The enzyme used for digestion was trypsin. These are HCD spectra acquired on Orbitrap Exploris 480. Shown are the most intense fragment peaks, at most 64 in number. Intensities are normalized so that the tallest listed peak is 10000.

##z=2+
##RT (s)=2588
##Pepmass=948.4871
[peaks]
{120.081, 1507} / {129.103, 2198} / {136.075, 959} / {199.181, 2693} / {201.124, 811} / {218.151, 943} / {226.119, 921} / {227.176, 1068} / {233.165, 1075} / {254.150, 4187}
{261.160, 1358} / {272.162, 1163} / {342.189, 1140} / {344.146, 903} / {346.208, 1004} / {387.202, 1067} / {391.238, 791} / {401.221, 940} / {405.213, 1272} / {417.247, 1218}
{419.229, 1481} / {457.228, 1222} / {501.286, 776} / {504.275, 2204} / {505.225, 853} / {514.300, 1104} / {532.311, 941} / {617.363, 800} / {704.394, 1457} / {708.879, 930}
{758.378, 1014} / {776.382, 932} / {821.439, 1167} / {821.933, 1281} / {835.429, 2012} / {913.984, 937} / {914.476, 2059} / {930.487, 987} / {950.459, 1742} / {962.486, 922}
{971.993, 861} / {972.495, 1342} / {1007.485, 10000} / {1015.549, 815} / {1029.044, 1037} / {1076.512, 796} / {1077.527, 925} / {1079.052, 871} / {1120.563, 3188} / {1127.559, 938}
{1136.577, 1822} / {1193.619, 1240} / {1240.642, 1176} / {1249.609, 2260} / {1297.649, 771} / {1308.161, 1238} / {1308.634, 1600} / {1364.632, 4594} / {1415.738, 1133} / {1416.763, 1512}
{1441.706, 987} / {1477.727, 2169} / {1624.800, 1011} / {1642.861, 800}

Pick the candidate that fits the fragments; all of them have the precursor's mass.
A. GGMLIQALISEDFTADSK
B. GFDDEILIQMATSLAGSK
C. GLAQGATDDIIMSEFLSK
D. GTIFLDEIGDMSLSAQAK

Answer: D
Matched b and y ions per candidate: 0 for A, 0 for B, 1 for C and 18 for D.

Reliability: 0.90
Marked peaks:
* 218.151 = y2
* 346.208 = y3
* 417.247 = y4
* 504.275 = y5
* 617.363 = y6
* 704.394 = y7
* 835.429 = y8
* 950.459 = y9
* 1007.485 = y10
* 1120.563 = y11
* 1249.609 = y12
* 1364.632 = y13
* 1477.727 = y14
* 1624.800 = y15
* 272.162 = b3
* 419.229 = b4
* 532.311 = b5
* 776.382 = b7
* 129.103 = y1-H2O
* 201.124 = y2-NH3
* 254.150 = b3-H2O
* 401.221 = b4-H2O
* 514.300 = b5-H2O
* 758.378 = b7-H2O
* 233.165 = internal IF-CO
* 261.160 = internal IF
* 505.225 = internal FLDE
* 120.081 = immonium F